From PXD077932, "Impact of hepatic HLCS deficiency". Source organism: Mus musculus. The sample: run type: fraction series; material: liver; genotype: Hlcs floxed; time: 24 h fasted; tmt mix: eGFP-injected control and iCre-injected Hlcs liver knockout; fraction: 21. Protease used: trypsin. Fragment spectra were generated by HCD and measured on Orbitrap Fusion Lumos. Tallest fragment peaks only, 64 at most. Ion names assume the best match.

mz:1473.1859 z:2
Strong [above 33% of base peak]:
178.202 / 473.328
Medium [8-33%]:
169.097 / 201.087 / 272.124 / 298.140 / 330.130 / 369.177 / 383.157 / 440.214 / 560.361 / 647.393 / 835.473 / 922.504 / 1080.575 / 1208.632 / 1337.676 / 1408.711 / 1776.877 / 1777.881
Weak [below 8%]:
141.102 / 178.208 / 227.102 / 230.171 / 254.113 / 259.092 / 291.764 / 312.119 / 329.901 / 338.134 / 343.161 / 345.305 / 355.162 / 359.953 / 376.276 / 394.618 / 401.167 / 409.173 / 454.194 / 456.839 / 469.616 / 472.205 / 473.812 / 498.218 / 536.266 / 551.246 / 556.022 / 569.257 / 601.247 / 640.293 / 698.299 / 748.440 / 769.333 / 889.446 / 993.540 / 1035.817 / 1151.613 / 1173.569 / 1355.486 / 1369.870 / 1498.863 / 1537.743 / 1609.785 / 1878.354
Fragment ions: y1 376.276, y2 473.328, y3 560.361, y4 647.393, y5 748.440, y6 835.473, y7 922.504, y8 993.540, y9 1080.575, y10 1151.613, y11 1208.632, y12 1337.676, y13 1408.711, y14 1537.743, y17 1776.877, b2 201.087, b3 272.124, b4 401.167, b5 472.205, b6 601.247, b7 698.299, b8 769.333, b3-H2O 254.113, b4-H2O 383.157, b5-H2O 454.194, internal-PA-CO 141.102, internal-PA 169.097, internal-EP 227.102, internal-AEP 298.140, internal-EAE-H2O 312.119, internal-EAE 330.130, internal-AAEA 343.161, internal-AEPA 369.177, internal-PSSPA 440.214, internal-PAEPSS 569.257, whole tag 230.171, y17 isotope 1777.881
Possible identities:
1) EAAEAEPAEPSSPAAEAEGASASSTSSPK[TMT6plex] [secure, 99%]
Chemical formula: C118[13C]4H194N31[15N]O52
Theoretical neutral mass: 2944.3624 Da
Precursor error: -1.8 ppm
Intensity explained: 65%
Bond coverage: 22 of 28
Protein match: Myristoylated alanine-rich C-kinase substrate (Marcks, P26645)